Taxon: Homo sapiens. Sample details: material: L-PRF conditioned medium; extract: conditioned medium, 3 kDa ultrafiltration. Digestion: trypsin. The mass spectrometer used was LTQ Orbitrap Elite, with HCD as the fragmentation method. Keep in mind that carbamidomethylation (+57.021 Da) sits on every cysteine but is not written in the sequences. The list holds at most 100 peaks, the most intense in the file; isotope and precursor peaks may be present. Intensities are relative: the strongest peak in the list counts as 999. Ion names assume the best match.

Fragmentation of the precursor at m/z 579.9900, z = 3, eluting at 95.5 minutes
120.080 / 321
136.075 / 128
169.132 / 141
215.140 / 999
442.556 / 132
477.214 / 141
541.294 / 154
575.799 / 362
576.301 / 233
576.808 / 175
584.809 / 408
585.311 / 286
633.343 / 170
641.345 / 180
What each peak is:
215.140,y2
541.294,b9 2+
584.809,b10 2+
641.345,b11 2+
575.799,b10-H2O 2+
169.132,a2
120.080,imm(F)
576.301,b10-H2O 2+ iso1
576.808,b10-H2O 2+ iso2
585.311,b10 2+ iso1
Putative peptide: PVFHTRTIESILEPV - 0.90
PTMs: none | Theoretical neutral mass: 1736.9461 Da | Mass error: +1.2 ppm | Share of listed intensity explained: 85% | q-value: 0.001 | From protein: Vinculin (VCL, P18206) | Residues: 2-16 | Taxon: Homo sapiens | Termini: one end was not made by the enzyme